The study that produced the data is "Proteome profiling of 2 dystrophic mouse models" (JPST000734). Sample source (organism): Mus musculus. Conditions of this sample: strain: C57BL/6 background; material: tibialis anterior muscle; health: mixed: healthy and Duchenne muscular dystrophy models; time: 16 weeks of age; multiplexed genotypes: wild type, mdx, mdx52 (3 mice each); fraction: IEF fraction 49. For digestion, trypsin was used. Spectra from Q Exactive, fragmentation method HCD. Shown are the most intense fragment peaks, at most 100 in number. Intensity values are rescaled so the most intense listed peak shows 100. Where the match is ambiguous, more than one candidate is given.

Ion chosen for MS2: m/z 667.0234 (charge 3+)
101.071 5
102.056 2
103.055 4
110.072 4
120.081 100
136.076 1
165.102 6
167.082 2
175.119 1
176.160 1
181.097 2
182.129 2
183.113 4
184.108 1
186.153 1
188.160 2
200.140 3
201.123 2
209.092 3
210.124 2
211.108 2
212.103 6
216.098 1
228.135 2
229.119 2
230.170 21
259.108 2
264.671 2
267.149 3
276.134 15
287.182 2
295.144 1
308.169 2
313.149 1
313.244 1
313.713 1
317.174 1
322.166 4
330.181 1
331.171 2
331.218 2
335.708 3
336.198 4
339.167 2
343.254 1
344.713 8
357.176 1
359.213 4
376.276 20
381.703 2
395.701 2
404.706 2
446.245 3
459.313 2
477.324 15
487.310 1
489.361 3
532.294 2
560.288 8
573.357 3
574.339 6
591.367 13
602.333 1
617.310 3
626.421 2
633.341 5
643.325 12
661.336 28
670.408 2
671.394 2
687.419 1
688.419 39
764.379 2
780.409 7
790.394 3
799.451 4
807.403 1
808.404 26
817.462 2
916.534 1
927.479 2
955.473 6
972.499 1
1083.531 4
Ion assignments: y(1) (376.28) | y(2) (477.32) | y(3) (591.37) | y(4) (688.42) | y(4)²⁺ (344.71) | y(5) (817.46) | y(6) (916.53) | b(1) (359.21) | b(2) (446.25) | b(3) (560.29) | b(4) (661.34) | b(5) (808.40) | b(6) (955.47) | b(7) (1083.53) | y(2)-H2O (459.31) | y(3)-H2O (573.36) | y(3)-NH3 (574.34) | y(3)-H2O²⁺ (287.18) | y(4)-H2O (670.41) | y(4)-NH3 (671.39) | y(4)-H2O²⁺ (335.71) | y(4)-NH3²⁺ (336.20) | y(5)-H2O (799.45) | b(4)-H2O (643.33) | b(5)-H2O (790.39) | a(1) (331.22) | a(3) (532.29) | a(4) (633.34) | a(5) (780.41) | a(6) (927.48) | internal-PN-CO (184.11) | internal-QV-CO (200.14) | internal-VE-CO (201.12) | internal-VE-H2O (211.11) | internal-PN (212.10) | internal-NT (216.10) | internal-QV (228.14) | internal-VE (229.12) | internal-FF-CO (267.15) | internal-FQ (276.13) | internal-FF (295.14) | internal-PNT (313.15) | internal-QVE-H2O (339.17) | internal-QVE (357.18) | imm. Q (101.07) | imm. E (102.06) | imm. F (120.08) | tag ion (230.17)
Best match: [TMT6plex]-ESNTFFQVEPNTK[TMT6plex] [almost certain]
Mods: a TMT 6/10/11-plex tag on the N-terminus and a TMT 6/10/11-plex tag on K13; Elemental formula: C84[13C]8H141N19[15N]2O28; Calculated monoisotopic mass: 1998.0464 Da; Precursor mass error: +1.0 ppm; Backbone bonds with an ion: 12 of 12; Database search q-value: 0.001; From protein: Ryanodine receptor 1 (Ryr1, E9PZQ0); Position in protein: 1536-1548; Precursor neutral mass: 1998.048 Da